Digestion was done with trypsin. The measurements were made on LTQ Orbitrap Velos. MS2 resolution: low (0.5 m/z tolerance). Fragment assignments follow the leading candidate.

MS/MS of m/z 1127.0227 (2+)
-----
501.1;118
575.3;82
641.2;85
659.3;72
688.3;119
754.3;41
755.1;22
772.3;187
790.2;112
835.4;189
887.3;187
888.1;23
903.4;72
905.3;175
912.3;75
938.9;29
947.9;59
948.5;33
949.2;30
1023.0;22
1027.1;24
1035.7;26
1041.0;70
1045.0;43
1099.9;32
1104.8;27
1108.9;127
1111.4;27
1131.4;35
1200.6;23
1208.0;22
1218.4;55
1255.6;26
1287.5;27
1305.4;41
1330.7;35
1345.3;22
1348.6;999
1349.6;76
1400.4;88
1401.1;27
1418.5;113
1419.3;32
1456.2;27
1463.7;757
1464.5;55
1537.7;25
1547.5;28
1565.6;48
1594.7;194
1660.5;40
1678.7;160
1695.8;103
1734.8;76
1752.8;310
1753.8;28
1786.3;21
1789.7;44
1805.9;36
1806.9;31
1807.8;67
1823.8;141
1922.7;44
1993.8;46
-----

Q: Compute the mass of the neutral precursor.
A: 2252.031 Da, the result of (m/z minus 1.00728) times 2.

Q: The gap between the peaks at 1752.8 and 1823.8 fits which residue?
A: The difference is 71.0, which corresponds to alanine (A), residue mass 71.0.

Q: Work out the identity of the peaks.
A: 575.3: y5 | 688.3: y6 | 835.4: y7 | 948.5: y8 | 1348.6: y12 | 1463.7: y13 | 1594.7: y14 | 1695.8: y15 | 1752.8: y16 | 1823.8: y17 | 912.3: y17^2 | 947.9: y18^2 | 1041.0: y19^2 | 501.1: b5 | 659.3: b7 | 790.2: b8 | 905.3: b9 | 1131.4: b11 | 1218.4: b12 | 1305.4: b13 | 1418.5: b14 | 1565.6: b15 | 1678.7: b16 | 1807.8: b17 | 1922.7: b18 | 1993.8: b19 | 1330.7: y12-H2O | 1734.8: y16-H2O | 1805.9: y17-H2O | 903.4: y17-H2O^2 | 938.9: y18-H2O^2 | 641.2: b7-H2O | 772.3: b8-H2O | 887.3: b9-H2O | 1287.5: b13-H2O | 1400.4: b14-H2O | 1789.7: b17-H2O | 1537.7: a15 | 888.1: b9-H2O 13C | 1349.6: y12 13C | 1419.3: b14 13C | 1464.5: y13 13C | 1753.8: y16 13C

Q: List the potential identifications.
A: GDWAAGTMDPESSIFIEDAIK - confident

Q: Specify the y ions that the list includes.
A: y5, y6, y7, y8, y12, y13, y14, y15, y16, y17, y18 and y19.

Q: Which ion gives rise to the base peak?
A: The annotation at m/z 1348.6 is y12, which stands for the last 12 residues (PESSIFIEDAIK), charge 1+.

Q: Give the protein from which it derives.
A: Apolipoprotein L1 (APOL1, O14791), residues 53 to 73.